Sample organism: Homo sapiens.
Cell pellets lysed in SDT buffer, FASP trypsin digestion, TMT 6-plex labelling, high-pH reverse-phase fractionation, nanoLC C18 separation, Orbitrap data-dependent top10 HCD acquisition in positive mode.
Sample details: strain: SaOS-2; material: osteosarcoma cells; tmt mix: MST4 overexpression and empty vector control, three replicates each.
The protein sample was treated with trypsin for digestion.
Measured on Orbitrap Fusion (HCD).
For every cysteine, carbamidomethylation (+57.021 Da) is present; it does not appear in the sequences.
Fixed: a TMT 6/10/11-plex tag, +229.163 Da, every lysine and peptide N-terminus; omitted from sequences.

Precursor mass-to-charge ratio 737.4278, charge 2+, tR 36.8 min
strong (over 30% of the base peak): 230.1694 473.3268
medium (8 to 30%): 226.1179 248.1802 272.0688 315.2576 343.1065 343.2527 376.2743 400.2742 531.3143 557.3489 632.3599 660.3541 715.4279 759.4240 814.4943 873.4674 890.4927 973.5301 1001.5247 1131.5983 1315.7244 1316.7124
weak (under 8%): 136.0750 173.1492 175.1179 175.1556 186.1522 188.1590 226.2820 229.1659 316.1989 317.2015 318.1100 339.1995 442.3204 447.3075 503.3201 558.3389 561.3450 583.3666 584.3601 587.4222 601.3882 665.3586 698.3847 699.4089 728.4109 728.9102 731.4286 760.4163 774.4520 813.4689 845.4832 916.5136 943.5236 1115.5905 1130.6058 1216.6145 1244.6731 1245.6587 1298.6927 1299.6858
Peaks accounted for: 376.2743 [y1], 473.3268 [y2], 601.3882 [y3], 715.4279 [y4], 814.4943 [y5], 1131.5983 [y8], 343.2527 [b1], 400.2742 [b2], 531.3143 [b3], 660.3541 [b4], 759.4240 [b5], 873.4674 [b6], 1001.5247 [b7], 584.3601 [y3-NH3], 315.2576 [a1], 503.3201 [a3], 632.3599 [a4], 731.4286 [a5], 973.5301 [a7], 728.9102 [precursor-NH3++], 226.1179 [int. QP], 318.1100 [int. GME], 230.1694 [intact tag]
First choice: LGMEVNQPK
ID confidence: 99%
Mods: only the fixed ones | Monoisotopic mass: 1472.8427 Da | Mass error: -1.1 ppm | From protein: Regulator of nonsense transcripts 2 (UPF2, Q9HAU5) | Neutral mass: 1472.841 Da | Order not shown by the fragments: none